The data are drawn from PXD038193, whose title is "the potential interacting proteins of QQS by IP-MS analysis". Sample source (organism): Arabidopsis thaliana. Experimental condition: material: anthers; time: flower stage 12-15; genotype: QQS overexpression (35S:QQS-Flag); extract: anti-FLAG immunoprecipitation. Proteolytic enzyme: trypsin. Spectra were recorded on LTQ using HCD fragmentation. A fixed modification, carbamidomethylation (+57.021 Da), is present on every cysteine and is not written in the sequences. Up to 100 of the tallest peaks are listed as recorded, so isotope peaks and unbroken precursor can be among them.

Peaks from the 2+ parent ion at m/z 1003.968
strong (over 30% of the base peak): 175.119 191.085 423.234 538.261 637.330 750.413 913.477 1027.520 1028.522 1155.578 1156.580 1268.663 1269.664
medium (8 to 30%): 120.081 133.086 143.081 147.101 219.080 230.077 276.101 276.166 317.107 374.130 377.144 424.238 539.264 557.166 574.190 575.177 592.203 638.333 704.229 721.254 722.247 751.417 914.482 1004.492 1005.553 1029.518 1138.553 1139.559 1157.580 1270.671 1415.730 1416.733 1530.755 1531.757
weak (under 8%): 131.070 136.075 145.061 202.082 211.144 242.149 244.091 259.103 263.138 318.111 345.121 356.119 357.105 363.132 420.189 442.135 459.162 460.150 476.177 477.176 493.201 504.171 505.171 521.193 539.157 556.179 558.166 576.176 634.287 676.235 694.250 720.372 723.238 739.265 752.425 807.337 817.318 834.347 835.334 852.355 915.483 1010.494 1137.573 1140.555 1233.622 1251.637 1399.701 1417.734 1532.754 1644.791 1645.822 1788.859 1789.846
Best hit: SMGSNDFLQNYLVDFTR
Chance of being right: 0.99
Close rivals: n/a
Mods: none | Molecular formula: C88H131N23O29S | Bonds covered: 15 of 16 | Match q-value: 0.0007 | Precursor neutral mass: 2005.921 Da | Order taken from the database: S1-M2
Identified fragments:
Imm-F: 120.081
Imm-Y: 136.075
GS internal: 145.061
y1: 175.119
a2: 191.085
SN internal: 202.082
b2: 219.080
ND internal: 230.077
LQ internal: 242.149
GSN internal: 259.103
b3: 276.101
y2: 276.166
SND internal: 317.107
SND internal M+1: 318.111
b4-H2O: 345.121
b4: 363.132
GSND internal: 374.130
NDF internal: 377.144
y3: 423.234
y3 M+1: 424.238
b5-H2O: 459.162
b5-NH3: 460.150
y4: 538.261
y4 M+1: 539.264
b6-H2O: 574.190
b6-NH3: 575.177
b6-NH3 M+1: 576.176
b6: 592.203
y5: 637.330
y5 M+1: 638.333
b7-H2O: 721.254
b7-NH3: 722.247
b7: 739.265
y6: 750.413
y6 M+1: 751.417
y6 M+2: 752.425
b8-H2O: 834.347
b8-NH3: 835.334
b8: 852.355
y7: 913.477
y7 M+1: 914.482
y7 M+2: 915.483
y8-NH3: 1010.494
y8: 1027.520
y8 M+1: 1028.522
y8 M+2: 1029.518
y9-H2O: 1137.573
y9-NH3: 1138.553
y9-NH3 M+1: 1139.559
y9-NH3 M+2: 1140.555
y9: 1155.578
y9 M+1: 1156.580
y9 M+2: 1157.580
y10-NH3: 1251.637
y10: 1268.663
y10 M+1: 1269.664
y10 M+2: 1270.671
y11: 1415.730
y11 M+1: 1416.733
y11 M+2: 1417.734
y12: 1530.755
y12 M+1: 1531.757
y12 M+2: 1532.754
y13: 1644.791
y15: 1788.859